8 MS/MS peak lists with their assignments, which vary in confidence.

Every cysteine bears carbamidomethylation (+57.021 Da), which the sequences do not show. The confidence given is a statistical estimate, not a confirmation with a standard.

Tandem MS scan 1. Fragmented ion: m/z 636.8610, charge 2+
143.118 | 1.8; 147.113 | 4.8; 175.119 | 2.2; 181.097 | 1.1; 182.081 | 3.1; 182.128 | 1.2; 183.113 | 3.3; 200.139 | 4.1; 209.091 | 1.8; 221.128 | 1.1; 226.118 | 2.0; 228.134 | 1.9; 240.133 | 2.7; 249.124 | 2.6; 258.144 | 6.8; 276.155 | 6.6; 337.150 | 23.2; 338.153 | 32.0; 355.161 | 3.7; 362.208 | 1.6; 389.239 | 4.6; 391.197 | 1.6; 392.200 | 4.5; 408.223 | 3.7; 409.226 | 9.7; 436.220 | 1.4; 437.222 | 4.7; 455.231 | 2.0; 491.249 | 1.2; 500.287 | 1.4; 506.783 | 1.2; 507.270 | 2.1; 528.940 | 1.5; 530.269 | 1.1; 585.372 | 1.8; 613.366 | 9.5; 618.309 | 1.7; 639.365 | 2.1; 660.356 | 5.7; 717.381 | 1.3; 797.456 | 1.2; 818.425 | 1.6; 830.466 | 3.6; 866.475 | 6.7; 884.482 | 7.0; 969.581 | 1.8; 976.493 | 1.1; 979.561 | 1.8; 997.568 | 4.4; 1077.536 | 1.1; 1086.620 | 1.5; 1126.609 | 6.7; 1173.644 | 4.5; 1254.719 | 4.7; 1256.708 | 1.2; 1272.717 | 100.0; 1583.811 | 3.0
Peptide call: VSNK(me)GLPSSIEK
Confidence: fairly confident
Runners-up: none found
Fragment matches:
mz,ion
147.113,y1
276.155,y2
389.239,y3
660.356,y6
830.466,y8
1086.620,y10
1173.644,y11
500.287,b5
613.366,b6
797.456,b8
884.482,b9
997.568,b10
1126.609,b11
258.144,y2-18
866.475,b9-18
979.561,b10-18
585.372,a6
1272.717,precursor

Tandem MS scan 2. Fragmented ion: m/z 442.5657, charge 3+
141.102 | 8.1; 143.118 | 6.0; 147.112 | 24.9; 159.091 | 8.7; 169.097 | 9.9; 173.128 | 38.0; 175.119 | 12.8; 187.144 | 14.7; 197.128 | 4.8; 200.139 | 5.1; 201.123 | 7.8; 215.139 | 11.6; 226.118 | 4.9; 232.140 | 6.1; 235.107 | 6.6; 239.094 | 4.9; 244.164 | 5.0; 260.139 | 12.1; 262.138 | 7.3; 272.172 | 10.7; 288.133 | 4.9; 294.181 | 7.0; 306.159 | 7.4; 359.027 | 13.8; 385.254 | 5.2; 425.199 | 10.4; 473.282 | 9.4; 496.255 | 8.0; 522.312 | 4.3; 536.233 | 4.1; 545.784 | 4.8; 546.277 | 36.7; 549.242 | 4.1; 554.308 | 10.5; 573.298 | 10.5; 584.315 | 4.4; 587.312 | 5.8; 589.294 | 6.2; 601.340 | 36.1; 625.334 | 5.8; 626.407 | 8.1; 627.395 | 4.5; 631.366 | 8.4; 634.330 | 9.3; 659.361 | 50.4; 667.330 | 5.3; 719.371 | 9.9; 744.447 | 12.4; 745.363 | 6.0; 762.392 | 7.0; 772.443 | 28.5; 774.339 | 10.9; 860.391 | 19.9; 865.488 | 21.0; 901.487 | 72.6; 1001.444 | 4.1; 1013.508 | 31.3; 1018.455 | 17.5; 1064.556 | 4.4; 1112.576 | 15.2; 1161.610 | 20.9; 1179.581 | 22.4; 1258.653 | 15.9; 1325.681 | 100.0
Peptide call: (+26)-HRPELIEYDK
Confidence: leaning
Runners-up: none found
Fragment matches:
mz,ion
147.112,y1
262.138,y2
425.199,y3
667.330,y5
546.277,b4
659.361,b5
772.443,b6
901.487,b7
1064.556,b8
1179.581,b9
536.233,y4-18
762.392,y6-18
573.298,y9-17^2
631.366,a5
744.447,a6
1325.681,precursor

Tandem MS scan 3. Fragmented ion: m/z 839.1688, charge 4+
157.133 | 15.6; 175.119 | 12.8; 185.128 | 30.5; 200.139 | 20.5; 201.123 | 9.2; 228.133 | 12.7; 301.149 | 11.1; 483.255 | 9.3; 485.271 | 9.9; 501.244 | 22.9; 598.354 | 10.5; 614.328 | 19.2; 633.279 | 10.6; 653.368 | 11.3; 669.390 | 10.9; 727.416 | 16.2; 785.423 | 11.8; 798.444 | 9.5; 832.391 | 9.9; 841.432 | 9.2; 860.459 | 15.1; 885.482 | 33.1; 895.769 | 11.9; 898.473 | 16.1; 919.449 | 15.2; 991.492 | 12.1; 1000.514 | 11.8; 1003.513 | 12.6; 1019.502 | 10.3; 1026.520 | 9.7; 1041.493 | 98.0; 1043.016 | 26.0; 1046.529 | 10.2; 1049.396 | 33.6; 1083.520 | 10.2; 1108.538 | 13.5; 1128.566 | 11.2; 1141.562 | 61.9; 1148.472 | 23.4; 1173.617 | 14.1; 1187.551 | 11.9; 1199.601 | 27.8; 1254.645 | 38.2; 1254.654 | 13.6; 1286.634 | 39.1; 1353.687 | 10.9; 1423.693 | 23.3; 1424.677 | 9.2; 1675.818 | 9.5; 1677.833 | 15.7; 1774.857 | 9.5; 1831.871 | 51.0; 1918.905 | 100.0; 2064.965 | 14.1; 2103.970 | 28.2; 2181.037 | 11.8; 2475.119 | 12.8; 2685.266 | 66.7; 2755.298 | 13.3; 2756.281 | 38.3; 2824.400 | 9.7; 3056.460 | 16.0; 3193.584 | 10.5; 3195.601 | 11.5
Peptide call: unidentified

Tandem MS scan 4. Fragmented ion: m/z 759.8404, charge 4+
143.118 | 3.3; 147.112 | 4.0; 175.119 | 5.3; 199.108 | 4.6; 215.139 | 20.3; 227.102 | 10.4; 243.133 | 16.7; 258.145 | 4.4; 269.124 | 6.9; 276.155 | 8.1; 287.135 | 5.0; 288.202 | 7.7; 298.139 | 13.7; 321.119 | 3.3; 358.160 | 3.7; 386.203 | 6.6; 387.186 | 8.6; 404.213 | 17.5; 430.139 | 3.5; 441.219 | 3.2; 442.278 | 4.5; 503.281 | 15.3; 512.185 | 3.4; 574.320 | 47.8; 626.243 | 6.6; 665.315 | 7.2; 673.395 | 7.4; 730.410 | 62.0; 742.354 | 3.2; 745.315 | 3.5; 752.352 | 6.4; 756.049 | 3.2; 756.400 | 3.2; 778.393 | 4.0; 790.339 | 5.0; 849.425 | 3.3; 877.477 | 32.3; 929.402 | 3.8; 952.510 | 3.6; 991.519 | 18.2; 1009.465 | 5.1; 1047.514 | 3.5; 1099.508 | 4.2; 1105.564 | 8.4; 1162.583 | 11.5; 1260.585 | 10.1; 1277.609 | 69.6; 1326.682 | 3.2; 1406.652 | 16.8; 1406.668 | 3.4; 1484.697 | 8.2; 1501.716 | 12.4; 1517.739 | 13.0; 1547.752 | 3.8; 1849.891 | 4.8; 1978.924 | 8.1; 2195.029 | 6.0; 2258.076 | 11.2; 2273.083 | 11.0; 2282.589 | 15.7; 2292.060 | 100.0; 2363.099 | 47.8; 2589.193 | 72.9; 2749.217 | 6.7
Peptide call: EGTCPEAPTDECK(ac)PVKWCALSHHER
Confidence: tentative
Runners-up: EGTCPEAPTDECKPVK(ac)WCALSHHER [tentative]
Fragment matches (best match):
mz,ion
175.119,y1
441.219,y3
665.315,y5
778.393,y6
849.425,y7
1009.465,y8
1849.891,y14
1978.924,y15
2195.029,y17
2292.060,y18
2363.099,y19
2589.193,y21
2749.217,y22
287.135,y2-17
430.139,b4-18
298.139,int PEA
143.118,immonium K(ac)

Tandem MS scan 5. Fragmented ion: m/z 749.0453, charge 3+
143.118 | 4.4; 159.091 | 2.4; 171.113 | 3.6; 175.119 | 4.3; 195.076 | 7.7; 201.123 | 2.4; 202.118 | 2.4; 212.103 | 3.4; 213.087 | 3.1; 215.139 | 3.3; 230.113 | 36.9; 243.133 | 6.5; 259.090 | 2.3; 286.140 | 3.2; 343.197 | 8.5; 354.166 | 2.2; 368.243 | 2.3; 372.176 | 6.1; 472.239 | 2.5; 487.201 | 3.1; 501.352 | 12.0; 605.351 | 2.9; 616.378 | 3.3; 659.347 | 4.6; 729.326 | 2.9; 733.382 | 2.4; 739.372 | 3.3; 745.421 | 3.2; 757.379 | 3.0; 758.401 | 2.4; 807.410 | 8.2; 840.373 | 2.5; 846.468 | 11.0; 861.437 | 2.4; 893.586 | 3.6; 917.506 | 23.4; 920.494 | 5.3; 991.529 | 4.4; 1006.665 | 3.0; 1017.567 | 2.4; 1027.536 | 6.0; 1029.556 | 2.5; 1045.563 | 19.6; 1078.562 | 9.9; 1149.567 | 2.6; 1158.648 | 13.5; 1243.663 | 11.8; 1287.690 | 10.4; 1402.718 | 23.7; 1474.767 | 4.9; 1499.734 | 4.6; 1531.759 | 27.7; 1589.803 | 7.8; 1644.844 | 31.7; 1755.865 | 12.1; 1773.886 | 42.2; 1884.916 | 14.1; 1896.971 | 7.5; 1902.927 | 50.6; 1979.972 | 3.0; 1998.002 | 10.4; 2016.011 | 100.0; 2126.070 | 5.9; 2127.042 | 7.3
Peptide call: TQLEELEDELQATEDAK(me)LR
Confidence: fairly confident
Runners-up: none found
Fragment matches:
mz,ion
175.119,y1
501.352,y4
616.378,y5
745.421,y6
846.468,y7
917.506,y8
1045.563,y9
1158.648,y10
1287.690,y11
1402.718,y12
1531.759,y13
1644.844,y14
1773.886,y15
1902.927,y16
2016.011,y17
230.113,b2
343.197,b3
472.239,b4
757.379,y13-18^2
1755.865,y15-18
1884.916,y16-18
1998.002,y17-18
2126.070,y18-18
2127.042,y18-17
212.103,b2-18
213.087,b2-17
202.118,a2
215.139,int LE-28
243.133,int LE
259.090,int EE
354.166,int LEE-18
372.176,int LEE
487.201,int ELED

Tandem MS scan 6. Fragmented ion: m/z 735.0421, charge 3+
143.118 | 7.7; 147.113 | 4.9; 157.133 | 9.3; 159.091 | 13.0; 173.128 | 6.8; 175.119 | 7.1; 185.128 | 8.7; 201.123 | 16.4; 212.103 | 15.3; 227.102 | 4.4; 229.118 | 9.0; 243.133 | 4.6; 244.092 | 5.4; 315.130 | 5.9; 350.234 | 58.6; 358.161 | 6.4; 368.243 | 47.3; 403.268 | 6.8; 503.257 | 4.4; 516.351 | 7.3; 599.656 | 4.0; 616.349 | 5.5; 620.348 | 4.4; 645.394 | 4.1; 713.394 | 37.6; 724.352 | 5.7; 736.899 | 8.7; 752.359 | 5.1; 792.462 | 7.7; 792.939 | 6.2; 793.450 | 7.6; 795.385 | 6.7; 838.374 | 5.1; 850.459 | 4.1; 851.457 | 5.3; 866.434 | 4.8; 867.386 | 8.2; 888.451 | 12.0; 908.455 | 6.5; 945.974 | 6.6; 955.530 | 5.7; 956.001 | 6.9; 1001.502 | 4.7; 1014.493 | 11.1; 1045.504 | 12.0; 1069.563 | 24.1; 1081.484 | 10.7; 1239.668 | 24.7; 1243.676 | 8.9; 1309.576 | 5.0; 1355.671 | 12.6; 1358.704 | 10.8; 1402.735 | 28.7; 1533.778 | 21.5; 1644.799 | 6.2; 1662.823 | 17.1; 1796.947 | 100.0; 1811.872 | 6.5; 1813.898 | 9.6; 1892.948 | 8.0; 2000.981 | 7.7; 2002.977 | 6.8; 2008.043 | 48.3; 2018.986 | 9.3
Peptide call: IAQDLEMYGINYFEIK(me)NK
Confidence: leaning
Runners-up: IAQDLEMYGINYFEIKNK(me) [doubtful]
Fragment matches (best match):
mz,ion
147.113,y1
403.268,y3
516.351,y4
645.394,y5
792.462,y6
955.530,y7
1069.563,y8
1239.668,y10
620.348,y10^2
1402.735,y11
1533.778,y12
1662.823,y13
888.451,y14^2
945.974,y15^2
2018.986,y16
1045.504,y17^2
185.128,b2
1644.799,y13-18
2000.981,y16-18
157.133,a2
315.130,int AQD
358.161,int DLE

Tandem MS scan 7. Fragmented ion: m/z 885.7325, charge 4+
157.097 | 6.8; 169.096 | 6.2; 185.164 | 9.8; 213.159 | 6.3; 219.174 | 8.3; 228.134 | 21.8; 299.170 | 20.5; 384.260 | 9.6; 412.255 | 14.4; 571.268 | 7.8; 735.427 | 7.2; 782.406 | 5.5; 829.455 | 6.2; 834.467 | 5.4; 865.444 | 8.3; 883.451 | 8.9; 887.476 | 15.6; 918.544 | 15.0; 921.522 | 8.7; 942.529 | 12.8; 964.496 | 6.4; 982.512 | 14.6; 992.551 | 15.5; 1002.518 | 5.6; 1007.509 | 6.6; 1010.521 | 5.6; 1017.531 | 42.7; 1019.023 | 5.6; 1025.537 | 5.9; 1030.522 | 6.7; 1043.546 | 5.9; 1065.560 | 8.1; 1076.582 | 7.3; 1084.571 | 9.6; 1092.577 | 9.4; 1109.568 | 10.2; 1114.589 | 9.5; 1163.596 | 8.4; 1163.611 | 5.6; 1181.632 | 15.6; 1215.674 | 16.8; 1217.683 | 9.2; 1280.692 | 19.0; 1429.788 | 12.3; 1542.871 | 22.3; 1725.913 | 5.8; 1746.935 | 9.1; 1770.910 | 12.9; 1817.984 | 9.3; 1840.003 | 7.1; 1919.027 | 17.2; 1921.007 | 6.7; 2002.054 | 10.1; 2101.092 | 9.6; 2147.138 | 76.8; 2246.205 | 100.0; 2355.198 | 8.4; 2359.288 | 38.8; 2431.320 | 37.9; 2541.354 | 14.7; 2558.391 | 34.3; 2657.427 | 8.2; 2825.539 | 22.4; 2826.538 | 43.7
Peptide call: not identified

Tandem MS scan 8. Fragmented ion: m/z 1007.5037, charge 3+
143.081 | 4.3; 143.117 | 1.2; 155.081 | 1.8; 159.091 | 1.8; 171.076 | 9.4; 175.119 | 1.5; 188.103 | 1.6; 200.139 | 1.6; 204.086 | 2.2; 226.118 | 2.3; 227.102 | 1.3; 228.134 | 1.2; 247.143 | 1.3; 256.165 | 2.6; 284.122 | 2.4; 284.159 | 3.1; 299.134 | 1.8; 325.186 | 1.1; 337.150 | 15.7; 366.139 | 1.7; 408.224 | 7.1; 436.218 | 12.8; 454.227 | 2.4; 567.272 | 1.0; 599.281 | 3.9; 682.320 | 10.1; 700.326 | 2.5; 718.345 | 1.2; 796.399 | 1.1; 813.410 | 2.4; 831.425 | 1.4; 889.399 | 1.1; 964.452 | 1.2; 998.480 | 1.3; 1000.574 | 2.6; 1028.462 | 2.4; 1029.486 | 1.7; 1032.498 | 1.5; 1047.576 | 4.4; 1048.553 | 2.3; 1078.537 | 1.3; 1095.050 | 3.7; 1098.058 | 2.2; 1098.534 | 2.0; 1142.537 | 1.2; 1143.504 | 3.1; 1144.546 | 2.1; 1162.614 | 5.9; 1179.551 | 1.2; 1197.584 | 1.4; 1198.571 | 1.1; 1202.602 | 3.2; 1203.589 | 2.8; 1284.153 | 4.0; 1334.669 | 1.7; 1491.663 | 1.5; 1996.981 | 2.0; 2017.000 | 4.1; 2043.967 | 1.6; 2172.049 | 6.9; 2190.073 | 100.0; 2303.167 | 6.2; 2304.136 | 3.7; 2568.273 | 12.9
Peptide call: EPQVYTLPPSQEEMTKN(deam)QVSLTCLVK
Confidence: leaning
Runners-up: none found
Fragment matches:
mz,ion
1047.576,y9
1162.614,y10
998.480,y17^2
2190.073,y19
2303.167,y20
1202.602,y21^2
1284.153,y22^2
227.102,b2
454.227,b4
718.345,b6
831.425,b7
1144.546,b20^2
2172.049,y19-18
337.150,b3-18
436.218,b4-18
599.281,b5-18
700.326,b6-18
813.410,b7-18
200.139,int QV-28
226.118,int PQ
228.134,int QV
325.186,int PQV

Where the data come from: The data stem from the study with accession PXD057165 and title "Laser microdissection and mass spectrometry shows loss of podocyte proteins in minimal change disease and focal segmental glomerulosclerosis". Sample species: Homo sapiens. FFPE kidney sections on PEN slides, deparaffinized; glomeruli laser-microdissected; proteins extracted by heating at 98°C in Tris/zwittergent, reduced with TCEP, alkylated with iodoacetamide, digested with trypsin/LysC; label-free LC-MS/MS on Q Exactive. Sample details: material: kidney glomeruli (laser-microdissected, FFPE biopsy); clinical group: membranous nephropathy. The sample was digested using trypsin. The instrument was Q Exactive.